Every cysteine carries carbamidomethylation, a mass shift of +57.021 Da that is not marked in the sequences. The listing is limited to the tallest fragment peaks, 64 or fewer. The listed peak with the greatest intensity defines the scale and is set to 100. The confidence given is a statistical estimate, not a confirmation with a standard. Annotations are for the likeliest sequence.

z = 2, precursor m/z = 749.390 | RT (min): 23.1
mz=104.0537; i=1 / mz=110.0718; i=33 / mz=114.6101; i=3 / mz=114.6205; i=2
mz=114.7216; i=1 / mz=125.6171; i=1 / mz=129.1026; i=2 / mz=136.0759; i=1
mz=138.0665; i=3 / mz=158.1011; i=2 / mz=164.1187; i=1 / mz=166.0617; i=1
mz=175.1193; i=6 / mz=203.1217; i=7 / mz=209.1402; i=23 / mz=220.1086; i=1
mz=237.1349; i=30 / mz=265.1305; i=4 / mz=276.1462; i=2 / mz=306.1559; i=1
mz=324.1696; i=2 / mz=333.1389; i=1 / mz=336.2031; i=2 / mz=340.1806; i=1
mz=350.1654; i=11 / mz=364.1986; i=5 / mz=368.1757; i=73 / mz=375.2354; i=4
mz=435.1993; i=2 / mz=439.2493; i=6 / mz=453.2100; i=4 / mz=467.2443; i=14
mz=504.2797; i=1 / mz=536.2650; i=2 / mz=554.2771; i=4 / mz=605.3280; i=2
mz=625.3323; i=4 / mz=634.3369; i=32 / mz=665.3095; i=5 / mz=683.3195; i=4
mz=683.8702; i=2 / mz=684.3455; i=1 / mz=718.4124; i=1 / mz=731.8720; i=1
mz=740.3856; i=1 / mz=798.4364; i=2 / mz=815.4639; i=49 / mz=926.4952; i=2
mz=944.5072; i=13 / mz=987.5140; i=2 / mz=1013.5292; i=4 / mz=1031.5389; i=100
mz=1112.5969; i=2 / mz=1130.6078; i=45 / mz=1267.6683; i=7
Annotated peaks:
y1: 175.1193
y3: 375.2354
y4: 504.2797
y5: 605.3280
y6: 718.4124
y7: 815.4639
y8: 944.5072
y9: 1031.5389
y10: 1130.6078
y11: 1267.6683
y11^2+: 634.3369
y12^2+: 683.8702
b3: 368.1757
b4: 467.2443
b5: 554.2771
b6: 683.3195
y7-NH3: 798.4364
y8-H2O: 926.4952
y9-H2O: 1013.5292
y10-H2O: 1112.5969
y11-H2O^2+: 625.3323
b3-H2O: 350.1654
b5-H2O: 536.2650
b6-H2O: 665.3095
a2: 203.1217
a3: 340.1806
a4: 439.2493
p-H2O^2+: 740.3856
internal-VH-CO: 209.1402
internal-VH: 237.1349
internal-HVS-H2O: 306.1559
internal-HVS: 324.1696
internal-VHV: 336.2031
internal-HVSE: 453.2100
immonium M: 104.0537
immonium H: 110.0718
First choice: MVHVSEPLTETVR 99%
Mods: none
Molecular formula: C64H108N18O21S
Theoretical neutral mass: 1496.7657 Da
Bonds covered: 11 of 12
Residues whose order the peaks leave open: T11-V12

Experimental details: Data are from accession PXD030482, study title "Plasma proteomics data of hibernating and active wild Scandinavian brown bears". The sample is from Ursus arctos arctos. Sample details: material: blood plasma (EDTA); extract: 50K MWCO filter permeate. Protease for the digest: trypsin. Recorded with HCD fragmentation (instrument: Q Exactive HF).